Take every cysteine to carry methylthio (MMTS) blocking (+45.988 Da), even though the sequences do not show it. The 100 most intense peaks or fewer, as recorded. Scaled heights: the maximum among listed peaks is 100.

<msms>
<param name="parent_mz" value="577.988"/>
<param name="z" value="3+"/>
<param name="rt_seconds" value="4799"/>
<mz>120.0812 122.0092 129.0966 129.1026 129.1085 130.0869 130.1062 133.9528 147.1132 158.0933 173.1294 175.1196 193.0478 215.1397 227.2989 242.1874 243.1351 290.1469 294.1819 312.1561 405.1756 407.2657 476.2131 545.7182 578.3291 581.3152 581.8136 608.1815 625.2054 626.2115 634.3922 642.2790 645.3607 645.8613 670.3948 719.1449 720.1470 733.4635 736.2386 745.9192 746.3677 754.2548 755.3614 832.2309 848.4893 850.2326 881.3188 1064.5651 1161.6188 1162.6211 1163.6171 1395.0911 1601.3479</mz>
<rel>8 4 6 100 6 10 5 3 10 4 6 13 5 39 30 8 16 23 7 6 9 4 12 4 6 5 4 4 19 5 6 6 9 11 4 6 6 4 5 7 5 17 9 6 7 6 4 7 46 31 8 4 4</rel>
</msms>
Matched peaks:
120.0812,imm(F)
129.1026,y1-H2O
130.0869,y1-NH3
130.1062,y1-H2O isotope
147.1132,y1
215.1397,a2
243.1351,b2
294.1819,y2
312.1561,b3-H2O
407.2657,y3
581.3152,y10++
581.8136,y10++ isotope
634.3922,y5
642.2790,int. PSEDVN
645.3607,y11++
645.8613,y11++ isotope
733.4635,y6
848.4893,y7
1064.5651,y9
1161.6188,y10
1162.6211,y10 isotope
1163.6171,y10 2nd isotope
Top candidate: LESLKPSEDVNILFK [very high]
Mods: none
Elemental formula: C79H130N18O25
Matched intensity: 59%
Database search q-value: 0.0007
Order taken from the database: L1-E2, S3-L4, S7-E8, N11-I12

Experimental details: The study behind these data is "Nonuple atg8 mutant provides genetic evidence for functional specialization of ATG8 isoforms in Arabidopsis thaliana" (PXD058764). Species sampled: Arabidopsis thaliana. Digestion protease: trypsin. Fragmentation by HCD; spectra measured on Orbitrap Exploris 480.